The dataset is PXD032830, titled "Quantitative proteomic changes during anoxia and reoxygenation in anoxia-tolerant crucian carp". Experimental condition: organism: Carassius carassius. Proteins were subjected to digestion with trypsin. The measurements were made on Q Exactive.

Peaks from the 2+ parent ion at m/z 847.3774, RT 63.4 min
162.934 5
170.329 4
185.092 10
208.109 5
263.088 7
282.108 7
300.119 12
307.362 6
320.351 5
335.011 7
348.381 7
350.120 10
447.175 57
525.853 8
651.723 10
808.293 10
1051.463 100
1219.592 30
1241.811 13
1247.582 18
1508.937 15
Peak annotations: 263.088 is y2 +DE, 350.120 is y3 +S, 447.175 is y4 +P, 1051.463 is b9, 1247.582 is b11 +PV, 300.119 is b3-H2O, 1219.592 is a11, 185.092 is internal-PS
Proposed sequence: ESTRVSFEDPVPSDE
Probability correct: 90%
PTMs: none; Molecular formula: C71H108N18O30; Monoisotopic mass: 1692.7479 Da; Matched intensity: 71%; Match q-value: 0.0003; Order not fixed by the main ion series: E1-D9, P10-V11, D14-E15